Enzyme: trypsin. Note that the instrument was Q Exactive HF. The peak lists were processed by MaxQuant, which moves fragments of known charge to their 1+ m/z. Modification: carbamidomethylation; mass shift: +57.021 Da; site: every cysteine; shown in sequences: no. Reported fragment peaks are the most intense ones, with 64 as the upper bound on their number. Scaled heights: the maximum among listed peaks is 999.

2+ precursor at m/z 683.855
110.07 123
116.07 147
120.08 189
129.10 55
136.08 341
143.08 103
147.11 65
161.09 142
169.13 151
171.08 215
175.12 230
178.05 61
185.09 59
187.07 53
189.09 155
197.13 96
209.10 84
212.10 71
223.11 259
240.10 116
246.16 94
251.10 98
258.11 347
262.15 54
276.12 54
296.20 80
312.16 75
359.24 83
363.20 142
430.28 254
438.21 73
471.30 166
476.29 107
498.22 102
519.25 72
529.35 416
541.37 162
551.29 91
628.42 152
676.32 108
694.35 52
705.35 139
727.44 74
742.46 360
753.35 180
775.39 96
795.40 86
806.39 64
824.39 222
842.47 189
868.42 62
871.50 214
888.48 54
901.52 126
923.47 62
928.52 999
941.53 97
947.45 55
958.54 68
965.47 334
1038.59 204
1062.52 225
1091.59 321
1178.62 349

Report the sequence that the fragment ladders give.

For the precursor at m/z 683.855 in charge state 2+, the neutral mass is 1365.695 Da.

Reading the y ions from the C-terminus, with water plus a proton (19.018) as the start:
y1 175.12: +156.10 = R
y2 246.16: +71.04 = A
y3 359.24: +113.08 = L/I
y4 430.28: +71.04 = A
y5 529.35: +99.07 = V
y6 628.42: +99.07 = V
y7 742.46: +114.04 = N
y8 871.50: +129.04 = E
y9 928.52: +57.02 = G
y10 1091.59: +163.07 = Y
y11 1178.62: +87.03 = S
Last y ion to MH+: 188.08 = a gap, perhaps S + T

With a proton (1.007) as the starting point, the b ladder from the N-terminus reads:
b2 189.09: +188.08 = a gap, perhaps S + T
b3 276.12: +87.03 = S

Sequence with mass gaps: <188.08>SYGENVVALAR. L = Leu or Ile.

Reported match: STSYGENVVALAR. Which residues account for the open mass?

- ST: calculated 188.080, observed 188.08
Calculated mass 1365.689 Da; observed 1365.695 Da.

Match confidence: high
Peak annotations: y1 = 175.12 | y2 = 246.16 | y3 = 359.24 | y4 = 430.28 | y5 = 529.35 | y6 = 628.42 | y7 = 742.46 | y8 = 871.50 | y9 = 928.52 | y10 = 1091.59 | y11 = 1178.62 | b2 = 189.09 | b3 = 276.12 | b2-H2O = 171.08 | b3-H2O = 258.11 | a2 = 161.09 | int(GE) = 187.07 | int(SY-CO) = 223.11 | int(SY) = 251.10 | imm. Y = 136.08